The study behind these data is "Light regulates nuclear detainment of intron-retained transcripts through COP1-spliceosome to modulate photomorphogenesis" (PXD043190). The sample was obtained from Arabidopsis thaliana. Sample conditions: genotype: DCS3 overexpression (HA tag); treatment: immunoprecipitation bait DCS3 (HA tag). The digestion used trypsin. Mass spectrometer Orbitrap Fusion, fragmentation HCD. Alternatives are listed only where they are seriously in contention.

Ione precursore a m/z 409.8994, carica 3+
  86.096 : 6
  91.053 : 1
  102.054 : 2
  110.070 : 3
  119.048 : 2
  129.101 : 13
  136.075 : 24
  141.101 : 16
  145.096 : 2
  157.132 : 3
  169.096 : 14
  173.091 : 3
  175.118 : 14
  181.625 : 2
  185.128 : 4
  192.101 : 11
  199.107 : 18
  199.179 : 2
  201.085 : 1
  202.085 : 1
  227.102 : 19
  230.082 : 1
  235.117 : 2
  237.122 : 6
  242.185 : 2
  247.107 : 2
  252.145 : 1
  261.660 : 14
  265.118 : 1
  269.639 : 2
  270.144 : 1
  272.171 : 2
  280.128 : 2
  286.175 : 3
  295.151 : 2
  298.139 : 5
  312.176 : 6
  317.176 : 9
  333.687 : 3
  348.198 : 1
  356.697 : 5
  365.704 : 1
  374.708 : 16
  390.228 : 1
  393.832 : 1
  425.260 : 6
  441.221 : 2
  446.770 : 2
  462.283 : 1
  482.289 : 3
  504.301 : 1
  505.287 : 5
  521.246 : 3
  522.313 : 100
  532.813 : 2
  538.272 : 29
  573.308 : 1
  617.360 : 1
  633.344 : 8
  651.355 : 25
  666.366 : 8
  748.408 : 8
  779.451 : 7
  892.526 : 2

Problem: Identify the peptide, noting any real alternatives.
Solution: YTALLKPHER 0.95

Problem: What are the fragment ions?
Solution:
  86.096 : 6 immonium L/I
  91.053 : 1 ?
  102.054 : 2 immonium E
  110.070 : 3 immonium H
  119.048 : 2 ?
  129.101 : 13 ?
  136.075 : 24 immonium Y
  141.101 : 16 ?
  145.096 : 2 ?
  157.132 : 3 ?
  169.096 : 14 ?
  173.091 : 3 ?
  175.118 : 14 y1
  181.625 : 2 ?
  185.128 : 4 ?
  192.101 : 11 ?
  199.107 : 18 ?
  199.179 : 2 ?
  201.085 : 1 ?
  202.085 : 1 ?
  227.102 : 19 ?
  230.082 : 1 ?
  235.117 : 2 ?
  237.122 : 6 a2
  242.185 : 2 ?
  247.107 : 2 b2-H2O
  252.145 : 1 ?
  261.660 : 14 ?
  265.118 : 1 b2
  269.639 : 2 y4²⁺
  270.144 : 1 ?
  272.171 : 2 ?
  280.128 : 2 ?
  286.175 : 3 int(TAL)
  295.151 : 2 ?
  298.139 : 5 ?
  312.176 : 6 ?
  317.176 : 9 ?
  333.687 : 3 y5²⁺
  348.198 : 1 ?
  356.697 : 5 ?
  365.704 : 1 ?
  374.708 : 16 ?
  390.228 : 1 y6²⁺
  393.832 : 1 ?
  425.260 : 6 ?
  441.221 : 2 y3
  446.770 : 2 y7²⁺
  462.283 : 1 ?
  482.289 : 3 y8²⁺
  504.301 : 1 ?
  505.287 : 5 ?
  521.246 : 3 y4-NH3
  522.313 : 100 ?
  532.813 : 2 y9²⁺
  538.272 : 29 y4
  573.308 : 1 ?
  617.360 : 1 ?
  633.344 : 8 ?
  651.355 : 25 ?
  666.366 : 8 y5
  748.408 : 8 ?
  779.451 : 7 y6
  892.526 : 2 y7

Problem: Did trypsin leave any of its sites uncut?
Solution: Zero missed sites.

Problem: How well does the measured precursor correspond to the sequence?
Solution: The error is -0.6 ppm relative to the theoretical m/z of 409.8997.

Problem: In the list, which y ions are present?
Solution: y1, y3, y4, y5, y6, y7, y8 and y9.